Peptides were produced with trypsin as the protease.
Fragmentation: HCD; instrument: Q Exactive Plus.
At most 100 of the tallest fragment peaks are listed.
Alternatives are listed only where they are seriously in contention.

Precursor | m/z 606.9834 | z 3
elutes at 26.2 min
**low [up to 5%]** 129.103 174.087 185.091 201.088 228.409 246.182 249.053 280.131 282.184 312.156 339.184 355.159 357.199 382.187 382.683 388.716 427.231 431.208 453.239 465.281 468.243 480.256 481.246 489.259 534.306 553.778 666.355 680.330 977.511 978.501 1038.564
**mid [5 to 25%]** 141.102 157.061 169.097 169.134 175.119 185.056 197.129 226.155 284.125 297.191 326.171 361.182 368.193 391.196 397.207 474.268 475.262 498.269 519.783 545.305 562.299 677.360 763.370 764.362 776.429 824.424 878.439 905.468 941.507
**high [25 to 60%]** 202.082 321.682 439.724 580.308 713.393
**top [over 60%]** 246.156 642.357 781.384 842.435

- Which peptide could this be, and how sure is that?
  SNPKAPADPVEAPAIDAR [99%]

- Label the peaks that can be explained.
  - 642.357: y6
- 781.384: b8
- 842.435: y8
- 246.156: y2
- 321.682: y6^2+
- 713.393: y7
- 202.082: b2
- 439.724: b9^2+
- 580.308: internal-PKAPAD
- 226.155: internal-PK
- 169.134: internal-PV-CO
- 498.269: b5
- 326.171: internal-PVE
- 545.305: y5
- 169.097: internal-AP
- 197.129: internal-PV
- 824.424: y8-H2O
- 763.370: b8-H2O
- 185.056: b2-NH3
- 474.268: y4
- 175.119: y1
- 397.207: internal-PVEA
- 361.182: y3
- 941.507: y9
- 878.439: b9
- 141.102: internal-AP-CO
- 297.191: internal-PKA
- 391.196: b8^2+
- 284.125: internal-PAD
- 519.783: y10^2+
- 764.362: b8-NH3
- 977.511: b10
- 355.159: internal-APAD
- 465.281: internal-PKAPA
- 431.208: b9-NH3^2+
- 1038.564: y10
- 174.087: a2
- 481.246: b5-NH3
- 201.088: internal-EA
- 666.355: b7
- 553.778: b11^2+
- 489.259: b10^2+
- 480.256: b5-H2O
- 468.243: internal-PAIDA
- 382.683: b8-NH3^2+
- 382.187: b8-H2O^2+
- 357.199: y7^2+
- 312.156: internal-DPV
- 282.184: internal-PAI
- 427.231: b4

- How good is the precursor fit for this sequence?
  Expected m/z 606.9830; deviation +0.7 ppm.